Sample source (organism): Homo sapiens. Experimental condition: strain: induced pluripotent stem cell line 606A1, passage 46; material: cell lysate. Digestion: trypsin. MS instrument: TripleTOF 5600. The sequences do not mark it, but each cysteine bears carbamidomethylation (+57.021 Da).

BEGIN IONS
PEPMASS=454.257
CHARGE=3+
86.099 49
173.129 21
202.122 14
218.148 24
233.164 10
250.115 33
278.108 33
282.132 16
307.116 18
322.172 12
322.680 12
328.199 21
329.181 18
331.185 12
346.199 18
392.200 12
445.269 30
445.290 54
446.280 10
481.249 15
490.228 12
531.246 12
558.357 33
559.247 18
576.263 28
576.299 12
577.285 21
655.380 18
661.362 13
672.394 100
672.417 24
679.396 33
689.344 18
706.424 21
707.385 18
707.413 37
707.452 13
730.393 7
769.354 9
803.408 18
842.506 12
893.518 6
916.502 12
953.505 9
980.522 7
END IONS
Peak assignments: 672.394 [y6], 86.099 [Imm-L/I], 250.115 [a2], 278.108 [b2], 558.357 [y5], 445.269 [y4], 576.263 [b5], 218.148 [y2], 689.344 [b6], 329.181 [y3-NH3], 346.199 [y3], 559.247 [b5-NH3], 655.380 [y6-NH3], 803.408 [b7], 661.362 [a6], 842.506 [y8], 916.502 [b8]
ID: NYIQGINLVQAK 90%
Modified residues: none
Calculated mass: 1359.7510 Da
Intensity explained: 50%
Bonds covered: 8 of 11
Taxon: Homo sapiens
Residues whose order the peaks leave open: N1-Y2, I3-Q4, A11-K12